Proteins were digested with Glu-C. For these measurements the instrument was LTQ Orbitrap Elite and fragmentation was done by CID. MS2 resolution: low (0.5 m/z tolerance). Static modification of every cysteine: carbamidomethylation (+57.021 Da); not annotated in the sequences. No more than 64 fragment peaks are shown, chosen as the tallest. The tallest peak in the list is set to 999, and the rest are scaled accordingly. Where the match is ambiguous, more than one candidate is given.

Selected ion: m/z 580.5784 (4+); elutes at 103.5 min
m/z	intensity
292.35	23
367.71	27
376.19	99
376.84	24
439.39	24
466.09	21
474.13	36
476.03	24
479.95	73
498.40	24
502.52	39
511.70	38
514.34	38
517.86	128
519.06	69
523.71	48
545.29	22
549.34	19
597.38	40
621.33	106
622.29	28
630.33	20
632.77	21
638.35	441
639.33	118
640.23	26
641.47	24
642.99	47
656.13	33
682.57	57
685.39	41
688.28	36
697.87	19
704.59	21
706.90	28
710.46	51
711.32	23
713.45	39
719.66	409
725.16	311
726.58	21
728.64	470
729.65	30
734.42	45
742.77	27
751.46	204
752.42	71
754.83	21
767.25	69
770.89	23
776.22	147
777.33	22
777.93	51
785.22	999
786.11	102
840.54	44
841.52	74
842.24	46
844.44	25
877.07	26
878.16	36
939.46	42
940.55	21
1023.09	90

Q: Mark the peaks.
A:
m/z 376.19: y6(2+)
m/z 498.40: b4
m/z 517.86: b15-H2O(3+)
m/z 597.38: b5
m/z 621.33: y5-NH3
m/z 622.29: y5-NH3+i
m/z 638.35: y5
m/z 639.33: y5+i
m/z 719.66: b14-H2O(2+)
m/z 725.16: b20(3+) or b7
m/z 728.64: b14(2+)
m/z 751.46: y6
m/z 752.42: y6+i
m/z 776.22: b15-H2O(2+)
m/z 785.22: b15(2+)
m/z 840.54: b8
m/z 877.07: b17(2+)
m/z 939.46: b9
m/z 940.55: b9+i
m/z 1023.09: b19(2+)

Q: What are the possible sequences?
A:
1) LDRIVGADVKTLSSLLAKYQE	0.99

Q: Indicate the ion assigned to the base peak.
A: The identity of the m/z 785.22 peak is b15(2+): the first 15 residues (LDRIVGADVKTLSSL), charge 2+.

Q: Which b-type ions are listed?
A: b4, b5, b8, b9, b14, b15, b17 and b19.